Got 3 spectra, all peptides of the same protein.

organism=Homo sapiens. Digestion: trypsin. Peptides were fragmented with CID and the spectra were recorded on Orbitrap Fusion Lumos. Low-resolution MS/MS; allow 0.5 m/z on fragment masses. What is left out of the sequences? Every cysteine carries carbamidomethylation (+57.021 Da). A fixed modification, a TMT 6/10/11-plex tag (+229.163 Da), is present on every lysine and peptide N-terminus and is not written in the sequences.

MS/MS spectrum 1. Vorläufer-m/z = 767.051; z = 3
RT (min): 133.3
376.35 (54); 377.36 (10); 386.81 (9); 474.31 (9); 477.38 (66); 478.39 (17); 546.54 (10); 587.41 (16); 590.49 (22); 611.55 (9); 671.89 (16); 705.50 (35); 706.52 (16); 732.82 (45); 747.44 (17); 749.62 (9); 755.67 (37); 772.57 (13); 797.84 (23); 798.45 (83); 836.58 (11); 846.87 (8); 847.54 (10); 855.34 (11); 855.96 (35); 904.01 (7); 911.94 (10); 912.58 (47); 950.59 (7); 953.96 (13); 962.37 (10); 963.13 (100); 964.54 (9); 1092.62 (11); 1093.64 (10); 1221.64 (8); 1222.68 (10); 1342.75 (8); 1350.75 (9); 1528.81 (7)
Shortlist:
1. MIICSEEEQNMDLTK (confidence 0.99)
Labelled peaks:
- 376.35: y1
- 477.38: y2
- 590.49: y3
- 705.50: y4
- 836.58: y5
- 950.59: y6
- 474.31: b2
- 587.41: b3
- 747.44: b4
- 1092.62: b7
- 1221.64: b8
- 611.55: b8++
- 732.82: b10++
- 797.84: b11++
- 855.34: b12++
- 911.94: b13++
- 962.37: b14++
- 377.36: y1 M+1
- 478.39: y2 M+1
- 706.52: y4 M+1

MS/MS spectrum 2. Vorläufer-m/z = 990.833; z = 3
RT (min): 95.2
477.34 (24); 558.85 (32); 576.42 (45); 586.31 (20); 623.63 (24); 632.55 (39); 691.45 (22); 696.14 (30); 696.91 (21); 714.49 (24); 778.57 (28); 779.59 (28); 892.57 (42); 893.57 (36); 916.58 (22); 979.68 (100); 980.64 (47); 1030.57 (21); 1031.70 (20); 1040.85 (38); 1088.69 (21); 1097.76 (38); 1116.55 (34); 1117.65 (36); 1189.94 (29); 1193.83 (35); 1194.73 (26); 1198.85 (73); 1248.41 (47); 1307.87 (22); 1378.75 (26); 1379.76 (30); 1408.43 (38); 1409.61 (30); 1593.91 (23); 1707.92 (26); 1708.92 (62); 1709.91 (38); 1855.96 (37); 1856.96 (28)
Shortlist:
1. ENIQTTNYNTALDFHSNSDVTK (confidence 0.99)
Labelled peaks:
- 477.34: y2
- 576.42: y3
- 691.45: y4
- 778.57: y5
- 892.57: y6
- 979.68: y7
- 1116.55: y8
- 558.85: y8++
- 632.55: y9++
- 1378.75: y10
- 586.31: b3
- 714.49: b4
- 916.58: b6
- 1030.57: b7
- 1307.87: b9
- 1707.92: b13
- 1189.94: b19-NH3++
- 980.64: y7 M+1

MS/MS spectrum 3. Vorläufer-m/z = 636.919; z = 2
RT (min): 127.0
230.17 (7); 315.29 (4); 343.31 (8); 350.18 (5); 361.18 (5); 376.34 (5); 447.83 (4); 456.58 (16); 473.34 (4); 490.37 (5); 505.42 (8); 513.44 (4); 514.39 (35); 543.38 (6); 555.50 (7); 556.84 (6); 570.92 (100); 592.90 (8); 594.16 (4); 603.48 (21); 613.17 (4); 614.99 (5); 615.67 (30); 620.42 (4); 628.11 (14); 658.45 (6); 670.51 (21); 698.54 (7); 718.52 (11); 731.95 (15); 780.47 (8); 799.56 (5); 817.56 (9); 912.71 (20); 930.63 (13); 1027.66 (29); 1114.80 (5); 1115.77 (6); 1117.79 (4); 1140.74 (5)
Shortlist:
1. LLVDINK (confidence 0.99)
Labelled peaks:
- 376.34: y1
- 490.37: y2
- 603.48: y3
- 718.52: y4
- 817.56: y5
- 930.63: y6
- 343.31: b1
- 456.58: b2
- 555.50: b3
- 670.51: b4
- 473.34: y2-NH3
- 799.56: y5-H2O
- 912.71: y6-H2O
- 315.29: a1
- 628.11: p-H2O++

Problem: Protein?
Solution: Outer kinetochore KNL1 complex subunit KNL1 (KNL1, Q8NG31).